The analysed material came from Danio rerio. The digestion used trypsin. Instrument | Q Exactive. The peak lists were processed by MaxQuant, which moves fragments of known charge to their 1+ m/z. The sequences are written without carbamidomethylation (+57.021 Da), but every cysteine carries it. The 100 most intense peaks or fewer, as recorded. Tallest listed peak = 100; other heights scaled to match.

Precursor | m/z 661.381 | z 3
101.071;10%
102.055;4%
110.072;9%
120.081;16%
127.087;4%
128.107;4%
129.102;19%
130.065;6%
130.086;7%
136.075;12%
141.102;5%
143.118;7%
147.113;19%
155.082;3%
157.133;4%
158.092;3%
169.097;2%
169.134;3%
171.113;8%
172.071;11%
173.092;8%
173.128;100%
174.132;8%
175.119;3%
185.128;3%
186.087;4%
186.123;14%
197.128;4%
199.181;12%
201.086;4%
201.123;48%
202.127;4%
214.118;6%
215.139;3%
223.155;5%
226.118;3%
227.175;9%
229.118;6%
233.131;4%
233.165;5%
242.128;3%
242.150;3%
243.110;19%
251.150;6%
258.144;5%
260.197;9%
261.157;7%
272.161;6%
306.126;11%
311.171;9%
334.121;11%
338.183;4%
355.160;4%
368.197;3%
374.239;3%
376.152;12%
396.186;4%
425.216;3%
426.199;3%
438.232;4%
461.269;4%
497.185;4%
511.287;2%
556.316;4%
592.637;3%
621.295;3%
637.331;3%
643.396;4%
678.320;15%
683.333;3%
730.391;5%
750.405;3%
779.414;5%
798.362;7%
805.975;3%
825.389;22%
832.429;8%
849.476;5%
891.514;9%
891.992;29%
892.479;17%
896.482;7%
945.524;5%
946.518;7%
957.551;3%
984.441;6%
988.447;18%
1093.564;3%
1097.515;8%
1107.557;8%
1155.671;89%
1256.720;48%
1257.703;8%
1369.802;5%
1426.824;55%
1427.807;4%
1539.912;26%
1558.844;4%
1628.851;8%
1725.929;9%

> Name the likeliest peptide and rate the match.
TVGNALGITPTIIRGEELK 0.99

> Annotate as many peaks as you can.
102.06 -> imm E, 129.10 -> y1-H2O, 130.09 -> y1-NH3, 143.12 -> int(LG-CO), 147.11 -> y1, 157.13 -> int(AL-CO), 158.09 -> int(NA-CO), 171.11 -> int(LG), 172.07 -> int(GN), 173.13 -> a2, 174.13 -> a2 13C, 185.13 -> int(AL), 186.09 -> int(NA), 197.13 -> int(IT-H2O), 199.18 -> int(II-CO), 201.12 -> b2, 202.13 -> b2 13C, 215.14 -> int(IT), 227.18 -> int(II), 242.15 -> int(ALG), 243.11 -> int(GNA), 258.14 -> b3, 260.20 -> y2, 272.16 -> int(GIT), 355.16 -> b4-NH3, 425.22 -> b5-H2O, 426.20 -> b5-NH3, 556.32 -> b6, 805.98 -> y15++, 891.51 -> y17++, 1155.67 -> y10, 1256.72 -> y11, 1369.80 -> y12, 1426.82 -> y13, 1539.91 -> y14

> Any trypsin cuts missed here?
1 missed, following R14.

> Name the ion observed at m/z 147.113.
m/z 147.113 corresponds to y1, i.e. the last residue (K), charge 1+.